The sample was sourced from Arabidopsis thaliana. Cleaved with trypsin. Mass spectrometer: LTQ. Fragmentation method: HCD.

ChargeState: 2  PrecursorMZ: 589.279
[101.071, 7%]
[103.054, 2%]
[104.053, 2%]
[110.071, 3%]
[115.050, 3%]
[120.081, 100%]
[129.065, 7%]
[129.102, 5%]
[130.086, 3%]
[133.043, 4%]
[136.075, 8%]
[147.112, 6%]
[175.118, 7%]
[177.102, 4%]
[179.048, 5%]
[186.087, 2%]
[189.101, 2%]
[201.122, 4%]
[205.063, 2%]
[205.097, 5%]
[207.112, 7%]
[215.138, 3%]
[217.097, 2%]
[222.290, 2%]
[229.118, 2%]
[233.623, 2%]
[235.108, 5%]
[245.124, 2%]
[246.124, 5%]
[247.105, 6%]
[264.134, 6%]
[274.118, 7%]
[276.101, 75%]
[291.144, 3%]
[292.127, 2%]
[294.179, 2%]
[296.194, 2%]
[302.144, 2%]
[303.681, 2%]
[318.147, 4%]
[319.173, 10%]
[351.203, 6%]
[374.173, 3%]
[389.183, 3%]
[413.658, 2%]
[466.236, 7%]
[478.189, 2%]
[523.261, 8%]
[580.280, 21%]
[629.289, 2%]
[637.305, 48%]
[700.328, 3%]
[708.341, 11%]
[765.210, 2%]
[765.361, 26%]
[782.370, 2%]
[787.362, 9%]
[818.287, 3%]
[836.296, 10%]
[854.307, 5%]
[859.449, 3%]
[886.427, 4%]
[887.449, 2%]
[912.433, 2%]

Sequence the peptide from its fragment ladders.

Precursor at m/z 589.279 and 2+, hence neutral mass 1176.543 Da.

y series, read from the C-terminus, beginning at water plus a proton (19.018):
y1 147.112: +128.094 = K
y2 294.179: +147.067 = F
y3 351.203: +57.024 = G
y4 466.236: +115.033 = D
y5 629.289: +163.053 = Y
y6 700.328: +71.039 = A
y7 787.362: +87.034 = S
y8 886.427: +99.065 = V
Mass difference, last y ion to MH+: 291.12 = a gap that fits Q + Y (order open)

So far the sequence reads {291.12}VSAYDGFK, with masses in place of the unread parts.

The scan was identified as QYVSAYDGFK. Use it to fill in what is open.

The gap of 291.12 is QY, calculated 291.122.
Calculated mass 1176.545 Da; observed 1176.543 Da.

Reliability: 0.99
Ion assignments:
* 101.07 = a1
* 120.08 = imm(F)
* 129.10 = y1-H2O
* 130.09 = y1-NH3
* 136.08 = imm(Y)
* 147.11 = y1
* 264.13 = a2
* 274.12 = b2-H2O
* 292.13 = b2
* 294.18 = y2
* 351.20 = y3
* 374.17 = b3-NH3
* 466.24 = y4
* 580.28 = precursor-H2O++
* 629.29 = y5
* 700.33 = y6
* 787.36 = y7
* 886.43 = y8